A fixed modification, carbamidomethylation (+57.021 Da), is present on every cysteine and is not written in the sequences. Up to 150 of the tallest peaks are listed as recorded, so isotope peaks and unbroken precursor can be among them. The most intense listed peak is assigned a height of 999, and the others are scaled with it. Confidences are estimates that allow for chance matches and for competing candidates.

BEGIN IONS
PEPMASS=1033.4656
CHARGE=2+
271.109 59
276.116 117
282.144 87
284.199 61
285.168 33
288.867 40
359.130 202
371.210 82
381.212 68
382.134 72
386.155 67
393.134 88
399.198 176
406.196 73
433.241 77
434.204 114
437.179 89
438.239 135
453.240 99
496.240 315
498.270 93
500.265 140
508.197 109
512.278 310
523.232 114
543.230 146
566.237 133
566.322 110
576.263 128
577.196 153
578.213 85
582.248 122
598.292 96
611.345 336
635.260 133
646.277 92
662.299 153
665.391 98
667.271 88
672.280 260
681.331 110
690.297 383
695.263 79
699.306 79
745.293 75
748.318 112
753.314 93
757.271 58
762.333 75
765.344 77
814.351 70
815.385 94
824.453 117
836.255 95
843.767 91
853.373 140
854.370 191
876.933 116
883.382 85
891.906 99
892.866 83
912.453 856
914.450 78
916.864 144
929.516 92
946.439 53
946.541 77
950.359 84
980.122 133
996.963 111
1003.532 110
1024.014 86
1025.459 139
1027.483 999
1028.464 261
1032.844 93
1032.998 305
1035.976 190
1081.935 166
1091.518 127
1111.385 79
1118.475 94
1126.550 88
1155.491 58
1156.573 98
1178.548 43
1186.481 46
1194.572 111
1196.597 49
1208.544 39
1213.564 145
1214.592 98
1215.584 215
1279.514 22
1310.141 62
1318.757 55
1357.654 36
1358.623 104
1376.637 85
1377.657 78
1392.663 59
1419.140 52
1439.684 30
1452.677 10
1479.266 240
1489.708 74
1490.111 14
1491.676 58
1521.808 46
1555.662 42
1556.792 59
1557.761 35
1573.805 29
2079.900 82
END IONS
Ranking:
#1 WTECLYSVDPATFDAYK [confident]
Modified residues: only the fixed ones
Chemical formula: C95H132N20O30S
Calculated monoisotopic mass: 2064.9139 Da
Precursor error: +1.3 ppm
Explained intensity: 27%
Bond coverage: 9 of 16
Protein match: Oxysterol-binding protein-related protein 1 (OSBPL1A, Q9BXW6)
Taxon: Homo sapiens
Neutral mass: 2064.917 Da
Fragment annotation: y3 (381.212); y4 (496.240); y11-H2O^2 (598.292); a5 (662.299); b5-H2O (672.280); b5 (690.297); y7 (815.385); y8 (912.453); y9 (1027.483); y10 (1126.550); y11 (1213.564); y12-H2O (1358.623); y12 (1376.637); y13 (1489.708)

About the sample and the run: The sample originates from Homo sapiens. The peptides come from proteins digested with trypsin. For these measurements the instrument was timsTOF Pro. Charge deconvolution was applied to those fragments whose charge was readable.